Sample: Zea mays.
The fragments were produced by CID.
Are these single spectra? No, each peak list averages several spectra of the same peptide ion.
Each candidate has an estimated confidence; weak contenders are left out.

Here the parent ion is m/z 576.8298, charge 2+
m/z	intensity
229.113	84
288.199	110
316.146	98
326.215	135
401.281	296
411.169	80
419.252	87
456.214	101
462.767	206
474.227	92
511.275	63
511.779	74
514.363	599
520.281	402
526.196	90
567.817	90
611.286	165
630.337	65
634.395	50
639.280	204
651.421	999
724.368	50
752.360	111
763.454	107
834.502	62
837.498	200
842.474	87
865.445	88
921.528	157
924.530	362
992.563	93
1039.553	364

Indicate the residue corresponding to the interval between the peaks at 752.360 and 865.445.
Delta = 113.085; match: leucine or isoleucine (L/I) (residue mass 113.084).

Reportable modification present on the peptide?
The answer is no.

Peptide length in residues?
9 residues long.

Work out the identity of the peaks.
288.20 (y2 +LR), 401.28 (y3 +I), 514.36 (y4 +I), 651.42 (y5 +H), 326.22 (y5^2), 837.50 (y6 +W), 419.25 (y6^2), 924.53 (y7 +S), 462.77 (y7^2), 1039.55 (y8 +D), 520.28 (y8^2), 229.11 (b2 +ID), 316.15 (b3 +S), 639.28 (b5 +WH), 752.36 (b6 +I), 865.45 (b7 +I), 634.40 (y5-NH3), 511.28 (y8-H2O^2), 611.29 (a5), 724.37 (a6), 567.82 (precursor-H2O^2), 411.17 (internal-SWH), 526.20 (internal-DSWH), 511.78 (y8-H2O^2+i)

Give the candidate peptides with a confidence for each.
IDSWHIILR - 99%

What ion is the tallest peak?
Ion: y5. m/z: 651.421. Corresponds to the last 5 residues (HIILR), charge 1+.

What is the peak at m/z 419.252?
The signal at m/z 419.252 is annotated y6^2: the last 6 residues (WHIILR), charge 2+.

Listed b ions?
b2, b3, b5, b6 and b7.

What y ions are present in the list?
y2, y3, y4, y5, y6, y7 and y8.